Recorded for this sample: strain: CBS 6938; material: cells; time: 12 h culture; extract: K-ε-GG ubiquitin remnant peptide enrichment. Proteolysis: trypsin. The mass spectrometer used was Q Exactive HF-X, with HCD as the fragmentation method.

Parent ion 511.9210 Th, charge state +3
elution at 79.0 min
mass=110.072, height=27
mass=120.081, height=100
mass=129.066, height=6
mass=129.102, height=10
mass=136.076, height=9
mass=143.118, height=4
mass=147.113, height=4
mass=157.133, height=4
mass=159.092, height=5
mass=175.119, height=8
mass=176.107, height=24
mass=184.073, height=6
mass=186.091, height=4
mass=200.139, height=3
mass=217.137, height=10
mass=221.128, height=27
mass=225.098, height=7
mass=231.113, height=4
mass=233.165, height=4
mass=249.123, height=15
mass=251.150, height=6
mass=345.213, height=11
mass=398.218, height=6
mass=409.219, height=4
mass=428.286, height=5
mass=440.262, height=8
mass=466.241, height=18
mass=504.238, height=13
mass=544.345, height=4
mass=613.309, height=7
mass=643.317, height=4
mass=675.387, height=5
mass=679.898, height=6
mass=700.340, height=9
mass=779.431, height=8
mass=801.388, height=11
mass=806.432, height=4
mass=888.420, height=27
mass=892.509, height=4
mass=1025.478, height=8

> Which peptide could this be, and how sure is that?
* FTFLHSTSFGYAR 0.99

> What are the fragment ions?
175.12: y1
409.22: y3
466.24: y4
613.31: y5
700.34: y6
801.39: y7
888.42: y8
1025.48: y9
643.32: y11²⁺
249.12: b2
504.24: y9-H2O²⁺
231.11: b2-H2O
221.13: a2
225.10: internal-HS
251.15: internal-LH
398.22: internal-FLH
110.07: H immonium
120.08: F immonium
136.08: Y immonium